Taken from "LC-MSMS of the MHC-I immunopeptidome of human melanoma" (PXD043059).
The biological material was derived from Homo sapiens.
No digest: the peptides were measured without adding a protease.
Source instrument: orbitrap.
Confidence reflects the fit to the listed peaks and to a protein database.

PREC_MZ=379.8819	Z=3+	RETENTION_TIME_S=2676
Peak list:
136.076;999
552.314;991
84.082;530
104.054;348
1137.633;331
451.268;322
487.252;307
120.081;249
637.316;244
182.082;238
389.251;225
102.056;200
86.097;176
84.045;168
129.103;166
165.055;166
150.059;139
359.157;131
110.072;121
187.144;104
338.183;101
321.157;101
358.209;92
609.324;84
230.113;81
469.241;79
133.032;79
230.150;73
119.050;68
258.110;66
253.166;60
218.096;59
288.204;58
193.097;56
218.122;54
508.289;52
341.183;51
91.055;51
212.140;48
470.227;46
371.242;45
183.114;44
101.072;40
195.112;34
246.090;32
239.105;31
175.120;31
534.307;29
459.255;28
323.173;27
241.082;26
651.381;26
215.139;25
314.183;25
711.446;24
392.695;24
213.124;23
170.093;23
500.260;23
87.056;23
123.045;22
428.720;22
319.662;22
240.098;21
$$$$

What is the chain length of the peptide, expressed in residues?
The peptide is 9 residues long.

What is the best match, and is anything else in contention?
- KTQEVTLRY [99%]

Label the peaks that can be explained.
136.076 is imm. Y, 552.314 is y4, 84.082 is imm. K-NH3, 1137.633 is parent, 451.268 is y3, 487.252 is b4, 182.082 is y1, 102.056 is imm. E, 86.097 is imm. L/I, 84.045 is imm. E-H2O, 359.157 is int. TQE, 187.144 is int. TL-CO, 338.183 is y2, 321.157 is y2-NH3, 358.209 is b3, 230.113 is int. TQ, 469.241 is b4-H2O, 230.150 is b2, 258.110 is int. QE, 341.183 is b3-NH3, 212.140 is b2-H2O, 470.227 is b4-NH3, 371.242 is int. TLR, 101.072 is imm. Q, 534.307 is y4-H2O, 459.255 is a4, 651.381 is y5, 215.139 is int. TL, 213.124 is b2-NH3, 240.098 is int. QE-H2O

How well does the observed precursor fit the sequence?
The deviation from the calculated m/z of 379.8803 is +4.3 ppm.